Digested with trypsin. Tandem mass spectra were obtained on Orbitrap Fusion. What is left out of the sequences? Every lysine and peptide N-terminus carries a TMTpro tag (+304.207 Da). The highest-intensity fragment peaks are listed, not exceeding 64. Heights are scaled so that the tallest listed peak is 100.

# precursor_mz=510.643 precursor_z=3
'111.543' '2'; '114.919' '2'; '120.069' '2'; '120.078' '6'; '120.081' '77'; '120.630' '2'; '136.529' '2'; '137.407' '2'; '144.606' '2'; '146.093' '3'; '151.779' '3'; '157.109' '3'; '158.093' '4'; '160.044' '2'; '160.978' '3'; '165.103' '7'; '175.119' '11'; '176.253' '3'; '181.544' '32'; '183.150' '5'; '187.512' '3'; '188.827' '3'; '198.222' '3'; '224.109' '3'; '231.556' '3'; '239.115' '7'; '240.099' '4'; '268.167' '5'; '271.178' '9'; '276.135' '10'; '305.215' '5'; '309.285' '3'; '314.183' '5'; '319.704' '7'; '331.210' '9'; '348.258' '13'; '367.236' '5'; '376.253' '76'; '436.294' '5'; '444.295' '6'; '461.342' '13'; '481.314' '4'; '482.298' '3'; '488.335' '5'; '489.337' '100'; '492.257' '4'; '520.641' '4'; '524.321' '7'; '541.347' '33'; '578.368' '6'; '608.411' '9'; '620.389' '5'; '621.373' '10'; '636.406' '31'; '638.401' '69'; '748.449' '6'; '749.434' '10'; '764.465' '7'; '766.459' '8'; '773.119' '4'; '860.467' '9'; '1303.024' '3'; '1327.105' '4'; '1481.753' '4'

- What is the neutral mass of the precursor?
  Neutral mass: 1528.907 Da; formula: (m/z − 1.00728) × 3.

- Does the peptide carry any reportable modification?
  No, there is none to report.

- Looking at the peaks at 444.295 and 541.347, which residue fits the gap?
  Peak-to-peak difference 97.052; matches proline (P), residue mass 97.053.

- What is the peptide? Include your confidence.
  AIFQQPPLGVR
How sure: 99%

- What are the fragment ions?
  175.12 (y(1)), 331.21 (y(3)), 444.30 (y(4)), 541.35 (y(5)), 271.18 (y(5) 2+), 638.40 (y(6)), 319.70 (y(6) 2+), 766.46 (y(7)), 376.25 (b(1)), 489.34 (b(2)), 636.41 (b(3)), 764.47 (b(4)), 157.11 (y(1)-H2O), 158.09 (y(1)-NH3), 314.18 (y(3)-NH3), 524.32 (y(5)-NH3), 621.37 (y(6)-NH3), 749.43 (y(7)-NH3), 348.26 (a(1)), 461.34 (a(2)), 608.41 (a(3)), 268.17 (int. PLG), 276.14 (int. FQ), 367.24 (int. PLGV), 120.08 (Imm-F), 305.22 (intact tag)

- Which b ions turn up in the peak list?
  b1, b2, b3 and b4.

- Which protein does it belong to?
  ATP-dependent RNA helicase DHX30 (Dhx30, Q99PU8), residues 738 to 748; number of other genes with the same peptide: 1.